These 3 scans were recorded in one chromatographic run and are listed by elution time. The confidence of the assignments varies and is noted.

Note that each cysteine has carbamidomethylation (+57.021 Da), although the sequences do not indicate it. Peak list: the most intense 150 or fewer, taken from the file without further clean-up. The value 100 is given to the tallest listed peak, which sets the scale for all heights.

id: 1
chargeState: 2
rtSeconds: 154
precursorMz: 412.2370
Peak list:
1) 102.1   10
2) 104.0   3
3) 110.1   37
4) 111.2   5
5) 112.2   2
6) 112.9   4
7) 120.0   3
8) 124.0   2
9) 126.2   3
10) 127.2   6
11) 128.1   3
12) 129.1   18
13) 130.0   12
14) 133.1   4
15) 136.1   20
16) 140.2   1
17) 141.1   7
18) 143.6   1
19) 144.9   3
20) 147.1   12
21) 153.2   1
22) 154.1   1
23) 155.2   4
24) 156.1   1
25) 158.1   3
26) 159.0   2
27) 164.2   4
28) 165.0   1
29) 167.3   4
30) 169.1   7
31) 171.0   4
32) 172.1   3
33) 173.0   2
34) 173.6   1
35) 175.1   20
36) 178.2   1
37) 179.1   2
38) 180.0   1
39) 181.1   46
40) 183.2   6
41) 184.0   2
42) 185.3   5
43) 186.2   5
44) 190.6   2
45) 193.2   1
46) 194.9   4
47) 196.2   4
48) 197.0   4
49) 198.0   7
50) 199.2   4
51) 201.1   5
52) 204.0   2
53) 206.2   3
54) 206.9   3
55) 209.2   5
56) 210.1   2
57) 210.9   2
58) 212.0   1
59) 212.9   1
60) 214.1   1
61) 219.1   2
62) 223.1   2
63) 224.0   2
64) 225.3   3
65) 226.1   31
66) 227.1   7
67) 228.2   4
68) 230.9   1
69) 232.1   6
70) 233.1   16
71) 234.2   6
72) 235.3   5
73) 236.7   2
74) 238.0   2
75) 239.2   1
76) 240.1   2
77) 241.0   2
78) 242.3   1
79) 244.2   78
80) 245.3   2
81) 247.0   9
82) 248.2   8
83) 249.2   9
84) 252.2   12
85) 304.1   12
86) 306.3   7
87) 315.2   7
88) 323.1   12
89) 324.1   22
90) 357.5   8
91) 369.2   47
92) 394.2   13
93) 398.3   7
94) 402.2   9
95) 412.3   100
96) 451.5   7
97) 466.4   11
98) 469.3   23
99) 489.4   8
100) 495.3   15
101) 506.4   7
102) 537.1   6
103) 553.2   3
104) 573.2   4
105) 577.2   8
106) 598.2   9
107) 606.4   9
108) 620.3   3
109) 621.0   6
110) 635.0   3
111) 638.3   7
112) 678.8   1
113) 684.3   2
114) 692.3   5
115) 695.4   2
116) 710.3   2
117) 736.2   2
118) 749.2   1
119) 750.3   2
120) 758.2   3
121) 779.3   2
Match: QPLSPGPK
Estimated probability: 30%
Other contenders: TVKFNSK, 5%
More than one sequence is compatible with the scan.
Identified fragments (top candidate):
  129.1 y1-18
  147.1 y1
  198.0 a2
  209.2 b2-17
  226.1 b2
  244.2 y2
  398.3 y4
  598.2 y6
  695.4 y7

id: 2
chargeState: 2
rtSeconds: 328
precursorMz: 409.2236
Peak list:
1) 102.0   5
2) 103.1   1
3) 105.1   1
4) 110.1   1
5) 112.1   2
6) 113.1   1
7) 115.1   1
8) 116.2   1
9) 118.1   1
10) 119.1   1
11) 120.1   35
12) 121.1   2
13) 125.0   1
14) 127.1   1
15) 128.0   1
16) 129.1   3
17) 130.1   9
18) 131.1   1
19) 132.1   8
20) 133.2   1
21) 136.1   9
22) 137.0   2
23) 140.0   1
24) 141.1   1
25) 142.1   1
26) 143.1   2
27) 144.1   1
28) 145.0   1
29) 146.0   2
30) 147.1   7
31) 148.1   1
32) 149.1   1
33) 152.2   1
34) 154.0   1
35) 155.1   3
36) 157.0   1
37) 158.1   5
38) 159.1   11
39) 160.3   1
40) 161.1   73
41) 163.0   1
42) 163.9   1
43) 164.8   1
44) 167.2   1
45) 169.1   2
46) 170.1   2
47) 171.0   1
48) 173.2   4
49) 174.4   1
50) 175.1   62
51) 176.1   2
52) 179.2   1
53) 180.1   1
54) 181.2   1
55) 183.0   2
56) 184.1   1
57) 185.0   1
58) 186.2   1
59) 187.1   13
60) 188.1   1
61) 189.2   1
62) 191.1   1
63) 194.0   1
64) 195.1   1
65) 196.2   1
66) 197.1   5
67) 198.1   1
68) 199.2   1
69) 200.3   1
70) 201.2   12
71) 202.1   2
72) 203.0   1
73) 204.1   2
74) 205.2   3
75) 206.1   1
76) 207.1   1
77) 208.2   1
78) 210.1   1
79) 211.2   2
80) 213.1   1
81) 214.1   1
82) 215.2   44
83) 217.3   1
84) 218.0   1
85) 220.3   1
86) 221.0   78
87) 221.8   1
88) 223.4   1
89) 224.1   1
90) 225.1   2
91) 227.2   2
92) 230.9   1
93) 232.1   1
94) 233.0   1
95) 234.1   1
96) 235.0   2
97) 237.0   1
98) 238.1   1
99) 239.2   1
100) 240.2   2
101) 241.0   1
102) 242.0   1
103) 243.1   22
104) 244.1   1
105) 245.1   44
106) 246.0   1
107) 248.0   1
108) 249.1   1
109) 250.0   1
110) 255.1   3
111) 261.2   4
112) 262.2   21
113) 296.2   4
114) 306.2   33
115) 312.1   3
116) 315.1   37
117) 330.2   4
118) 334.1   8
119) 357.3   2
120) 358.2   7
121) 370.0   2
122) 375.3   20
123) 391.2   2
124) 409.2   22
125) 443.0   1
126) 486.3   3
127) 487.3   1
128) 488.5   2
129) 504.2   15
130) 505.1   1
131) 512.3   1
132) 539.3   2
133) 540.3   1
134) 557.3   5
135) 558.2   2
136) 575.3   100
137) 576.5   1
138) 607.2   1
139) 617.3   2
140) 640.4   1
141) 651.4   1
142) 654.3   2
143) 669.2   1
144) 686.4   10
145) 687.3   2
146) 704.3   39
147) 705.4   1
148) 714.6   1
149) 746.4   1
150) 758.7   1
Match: LEAELSR
Estimated probability: 85%
PTMs: none; Explained intensity: 46%
Identified fragments:
  158.1 y1-17
  175.1 y1
  215.2 a2
  243.1 b2
  245.1 y2-17
  262.2 y2
  296.2 b3-18
  357.3 y3-18
  358.2 y3-17
  375.3 y3
  486.3 y4-18
  487.3 y4-18 13C
  504.2 y4
  505.1 y4 13C
  557.3 y5-18
  558.2 y5-18 13C
  575.3 y5
  686.4 y6-18
  687.3 y6-18 13C
  704.3 y6
  705.4 y6 13C

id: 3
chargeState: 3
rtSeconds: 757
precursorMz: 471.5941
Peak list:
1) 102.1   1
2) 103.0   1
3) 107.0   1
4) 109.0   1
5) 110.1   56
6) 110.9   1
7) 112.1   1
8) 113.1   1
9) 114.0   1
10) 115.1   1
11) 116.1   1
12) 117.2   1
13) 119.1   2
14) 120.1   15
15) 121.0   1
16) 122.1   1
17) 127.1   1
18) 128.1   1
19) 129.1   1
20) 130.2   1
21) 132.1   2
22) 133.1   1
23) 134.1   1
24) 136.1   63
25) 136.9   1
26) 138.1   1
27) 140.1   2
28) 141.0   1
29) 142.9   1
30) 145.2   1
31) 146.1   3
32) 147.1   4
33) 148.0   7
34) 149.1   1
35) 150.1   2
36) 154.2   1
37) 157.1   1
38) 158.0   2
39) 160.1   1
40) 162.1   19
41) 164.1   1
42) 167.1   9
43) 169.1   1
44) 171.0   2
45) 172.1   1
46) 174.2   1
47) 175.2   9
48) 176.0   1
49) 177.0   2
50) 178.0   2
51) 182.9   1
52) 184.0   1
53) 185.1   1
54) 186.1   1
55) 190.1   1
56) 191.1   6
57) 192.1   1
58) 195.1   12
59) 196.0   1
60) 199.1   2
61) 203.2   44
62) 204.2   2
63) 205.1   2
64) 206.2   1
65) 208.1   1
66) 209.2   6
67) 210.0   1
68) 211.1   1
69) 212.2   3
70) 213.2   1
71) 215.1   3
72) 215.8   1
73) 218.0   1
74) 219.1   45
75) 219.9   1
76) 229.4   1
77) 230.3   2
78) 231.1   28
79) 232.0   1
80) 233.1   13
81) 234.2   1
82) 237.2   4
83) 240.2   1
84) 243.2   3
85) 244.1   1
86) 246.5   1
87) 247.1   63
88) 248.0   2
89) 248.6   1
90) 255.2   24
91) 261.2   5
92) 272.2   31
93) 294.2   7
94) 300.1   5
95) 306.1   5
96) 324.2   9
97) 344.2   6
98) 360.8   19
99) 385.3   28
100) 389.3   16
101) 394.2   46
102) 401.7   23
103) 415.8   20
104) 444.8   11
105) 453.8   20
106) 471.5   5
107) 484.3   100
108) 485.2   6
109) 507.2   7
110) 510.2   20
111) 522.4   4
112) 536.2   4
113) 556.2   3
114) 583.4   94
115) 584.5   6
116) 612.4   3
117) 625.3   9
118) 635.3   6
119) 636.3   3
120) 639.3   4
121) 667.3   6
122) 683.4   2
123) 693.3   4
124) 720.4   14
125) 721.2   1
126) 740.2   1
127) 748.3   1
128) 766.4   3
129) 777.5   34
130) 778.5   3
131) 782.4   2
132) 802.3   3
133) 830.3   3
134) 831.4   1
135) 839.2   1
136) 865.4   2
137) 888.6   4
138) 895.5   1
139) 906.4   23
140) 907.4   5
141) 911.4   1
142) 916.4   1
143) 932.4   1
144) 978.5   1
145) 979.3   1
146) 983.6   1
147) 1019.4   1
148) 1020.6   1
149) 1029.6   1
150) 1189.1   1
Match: unassigned

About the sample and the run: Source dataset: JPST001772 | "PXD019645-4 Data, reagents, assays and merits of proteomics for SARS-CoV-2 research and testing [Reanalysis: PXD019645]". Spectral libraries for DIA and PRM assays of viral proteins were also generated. Proteins were cut into peptides with trypsin. The spectra were recorded on Orbitrap Fusion Lumos. Low-resolution MS/MS; allow 0.5 m/z on fragment masses.